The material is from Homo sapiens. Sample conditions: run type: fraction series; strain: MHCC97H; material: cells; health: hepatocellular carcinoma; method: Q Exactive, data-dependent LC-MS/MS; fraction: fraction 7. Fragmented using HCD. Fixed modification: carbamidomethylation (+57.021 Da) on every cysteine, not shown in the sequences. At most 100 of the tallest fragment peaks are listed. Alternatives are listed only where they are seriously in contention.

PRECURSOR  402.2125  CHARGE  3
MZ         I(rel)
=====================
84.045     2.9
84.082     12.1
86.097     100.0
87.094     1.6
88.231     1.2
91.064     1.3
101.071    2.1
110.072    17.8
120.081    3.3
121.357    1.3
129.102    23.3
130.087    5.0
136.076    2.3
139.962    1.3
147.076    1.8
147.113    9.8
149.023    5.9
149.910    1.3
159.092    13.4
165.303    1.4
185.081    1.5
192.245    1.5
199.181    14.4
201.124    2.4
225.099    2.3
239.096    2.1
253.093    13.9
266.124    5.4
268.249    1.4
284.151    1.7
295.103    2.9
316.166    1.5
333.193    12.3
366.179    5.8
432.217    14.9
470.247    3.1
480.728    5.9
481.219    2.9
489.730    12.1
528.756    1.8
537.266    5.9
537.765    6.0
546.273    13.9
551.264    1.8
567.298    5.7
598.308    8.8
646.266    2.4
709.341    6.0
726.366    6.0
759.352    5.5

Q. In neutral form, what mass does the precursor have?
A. 1203.616 Da [(m/z − 1.00728) × 3].

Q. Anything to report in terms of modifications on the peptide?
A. No reportable modification.

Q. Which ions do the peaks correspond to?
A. 147.11 -> y1 +K; 333.19 -> y2 +W; 470.25 -> y3 +H; 598.31 -> y5 +GA; 726.37 -> y6 +Q; 432.22 -> y7++ +H; 489.73 -> y8++ +D; 546.27 -> y9++ +L; 129.10 -> y1-H2O; 130.09 -> y1-NH3; 316.17 -> y2-NH3; 709.34 -> y6-NH3; 480.73 -> y8-H2O++; 481.22 -> y8-NH3++; 537.27 -> y9-H2O++; 199.18 -> a2; 225.10 -> int DH-CO; 253.09 -> int DH; 266.12 -> int HQ; 366.18 -> int LDH; 84.05 -> immonium Q-NH3; 84.08 -> immonium K-NH3; 86.10 -> immonium L/I; 101.07 -> immonium Q; 110.07 -> immonium H; 159.09 -> immonium W; 537.77 -> y9-H2O++ iso1

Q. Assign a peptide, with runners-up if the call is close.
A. LLDHQGAHWK
Probability correct: 99%
Other contenders: none close